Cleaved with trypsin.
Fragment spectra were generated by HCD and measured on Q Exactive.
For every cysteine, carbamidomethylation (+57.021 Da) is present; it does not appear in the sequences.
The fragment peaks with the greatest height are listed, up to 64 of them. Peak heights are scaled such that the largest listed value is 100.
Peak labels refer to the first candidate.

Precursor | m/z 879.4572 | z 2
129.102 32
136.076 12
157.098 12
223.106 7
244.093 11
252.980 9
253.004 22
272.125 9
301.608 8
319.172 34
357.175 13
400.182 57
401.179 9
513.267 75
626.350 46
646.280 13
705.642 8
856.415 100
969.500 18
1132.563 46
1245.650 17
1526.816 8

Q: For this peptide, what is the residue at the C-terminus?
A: Residue: arginine (R).

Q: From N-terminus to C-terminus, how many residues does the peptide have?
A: A total of 15 residues.

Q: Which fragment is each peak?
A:
ion	m/z
y3 +GSR	319.17
y6 +PDD	646.28
y8 +PL	856.42
y9 +I	969.50
y10 +Y	1132.56
y11 +I	1245.65
b1 +[Carbamyl]-L	157.10
b2 +D	272.13
b3 +Q	400.18
b4 +L	513.27
b5 +I	626.35
a1	129.10
int(DQ)	244.09
int(DQL)	357.18
immonium Y	136.08

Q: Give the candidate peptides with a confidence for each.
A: [Carbamyl]-LDQLIYIPLPDDGSR
Confidence in the match: 90%

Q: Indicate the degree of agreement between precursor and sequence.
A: Computed m/z 879.4571, giving +0.2 ppm error.

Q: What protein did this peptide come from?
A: vesicle-fusing ATPase (NEMVEDRAFT_v1g190325, A7SJ61), residues 634 to 648.

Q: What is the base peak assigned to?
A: The peak at m/z 856.415 is the ion y8, which here means the last 8 residues (PLPDDGSR), charge 1+.

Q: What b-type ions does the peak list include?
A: b1, b2, b3, b4 and b5.